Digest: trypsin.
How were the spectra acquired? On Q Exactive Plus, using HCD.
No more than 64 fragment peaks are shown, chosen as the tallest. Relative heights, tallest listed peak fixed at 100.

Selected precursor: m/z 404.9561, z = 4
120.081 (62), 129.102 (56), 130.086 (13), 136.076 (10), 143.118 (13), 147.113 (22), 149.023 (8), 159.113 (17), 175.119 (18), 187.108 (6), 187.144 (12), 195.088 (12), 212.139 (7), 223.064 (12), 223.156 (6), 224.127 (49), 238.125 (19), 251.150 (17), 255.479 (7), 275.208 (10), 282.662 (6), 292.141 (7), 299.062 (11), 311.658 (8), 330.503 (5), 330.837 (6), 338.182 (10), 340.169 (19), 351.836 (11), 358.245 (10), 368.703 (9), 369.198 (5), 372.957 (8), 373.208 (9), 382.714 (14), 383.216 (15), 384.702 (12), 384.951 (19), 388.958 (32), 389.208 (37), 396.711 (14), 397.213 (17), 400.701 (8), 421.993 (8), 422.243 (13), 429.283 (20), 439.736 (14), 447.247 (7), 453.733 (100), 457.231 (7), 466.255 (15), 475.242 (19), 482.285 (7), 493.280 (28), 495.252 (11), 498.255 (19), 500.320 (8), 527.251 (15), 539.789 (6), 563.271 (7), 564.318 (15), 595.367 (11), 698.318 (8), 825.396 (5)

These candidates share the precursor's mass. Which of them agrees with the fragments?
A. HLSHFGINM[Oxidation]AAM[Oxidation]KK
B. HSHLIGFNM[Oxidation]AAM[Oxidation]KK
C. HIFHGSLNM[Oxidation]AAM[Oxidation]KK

A = HLSHFGINM[Oxidation]AAM[Oxidation]KK. Per candidate, the matched b and y ions number 18 for A, 13 for B and 13 for C.

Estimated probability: 99%
Ion assignments: 147.113 is y1, 275.208 is y2, 422.243 is y3, 493.280 is y4, 564.318 is y5, 282.662 is y5++, 825.396 is y7, 498.255 is y9++, 251.150 is b2, 338.182 is b3, 475.242 is b4, 238.125 is b4++, 311.658 is b5++, 340.169 is b6++, 396.711 is b7++, 453.733 is b8++, 527.251 is b9++, 351.836 is b9+++, 129.102 is y1-H2O, 130.086 is y1-NH3, 358.245 is y3-CH4SO, 429.283 is y4-CH4SO, 500.320 is y5-CH4SO, 466.255 is y9-CH4SO++, 563.271 is y10-NH3++, 457.231 is b4-H2O, 223.156 is a2, 447.247 is a4, 388.958 is precursor-CH4SO++++, 400.701 is precursor-NH3++++, 120.081 is Imm-F, 389.208 is precursor-CH4SO++++ iso1